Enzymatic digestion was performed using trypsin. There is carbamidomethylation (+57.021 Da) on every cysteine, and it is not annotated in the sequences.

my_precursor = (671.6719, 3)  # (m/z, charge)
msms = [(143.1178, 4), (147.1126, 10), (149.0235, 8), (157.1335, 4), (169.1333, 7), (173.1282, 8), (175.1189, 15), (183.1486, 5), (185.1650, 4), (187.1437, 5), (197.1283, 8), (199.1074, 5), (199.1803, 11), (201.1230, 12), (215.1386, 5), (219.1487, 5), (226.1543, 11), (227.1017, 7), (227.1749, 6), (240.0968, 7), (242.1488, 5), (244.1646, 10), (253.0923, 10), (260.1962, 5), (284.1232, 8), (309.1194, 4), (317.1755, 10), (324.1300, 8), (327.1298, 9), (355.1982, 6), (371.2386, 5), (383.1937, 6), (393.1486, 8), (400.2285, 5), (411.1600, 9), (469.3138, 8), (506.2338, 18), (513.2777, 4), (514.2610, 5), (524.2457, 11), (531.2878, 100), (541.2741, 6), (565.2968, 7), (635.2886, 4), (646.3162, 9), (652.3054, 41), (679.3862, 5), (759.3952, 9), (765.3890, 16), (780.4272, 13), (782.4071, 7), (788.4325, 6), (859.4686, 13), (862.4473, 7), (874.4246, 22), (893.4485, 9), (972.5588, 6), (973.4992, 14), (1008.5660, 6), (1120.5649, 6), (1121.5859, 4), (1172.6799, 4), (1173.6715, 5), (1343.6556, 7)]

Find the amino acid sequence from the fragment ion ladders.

The precursor appears at m/z 671.6719 with charge 3+; its neutral mass is 2011.994 Da.

y series, C-terminal residue first, counted from water plus a proton (19.018):
y1 175.1189: +156.1011 = R
y? 531.2878: +356.1689 = an open gap
y? 646.3162: +115.0284 = D
y? 759.3952: +113.0790 = L/I
y? 874.4246: +115.0294 = D
y? 973.4992: +99.0746 = V
y? 1120.5649: +147.0657 = F
Subtracting the last y ion from MH+: 892.44 = an open gap

b series (read from the N-terminus; start 1.007, a proton):
b2 253.0923: +252.0850 = a gap that may be D + H (this step gives no order)
b3 324.1300: +71.0377 = A
b4 411.1600: +87.0300 = S
b5 524.2457: +113.0857 = L/I
b6 652.3054: +128.0597 = Q
b7 765.3890: +113.0836 = L/I
b8 893.4485: +128.0595 = Q

Result: [252.0850]ASLQLQFVDLD[356.1689]R, incomplete where a mass is shown. L is written for L/I.

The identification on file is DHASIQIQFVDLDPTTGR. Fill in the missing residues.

252.0850 = DH (calculated 252.086)
356.1689 = PTTG (calculated 356.170)
The peptide's calculated mass is 2011.996 Da.

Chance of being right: 99%
Matched peaks: {"internal SI-CO": 173.1282, "y1": 175.1189, "internal PT": 199.1074, "internal SI": 201.1230, "internal IQ": 242.1488, "b2": 253.0923, "b3": 324.1300, "b7 2+": 383.1937, "b4-H2O": 393.1486, "b4": 411.1600, "b5-H2O": 506.2338, "y5-H2O": 513.2777, "y5-NH3": 514.2610, "b5": 524.2457, "y5": 531.2878, "y6": 646.3162, "b6": 652.3054, "y7": 759.3952, "b7": 765.3890, "y8": 874.4246, "b8": 893.4485, "y9": 973.4992, "y10": 1120.5649, "b10-H2O": 1121.5859}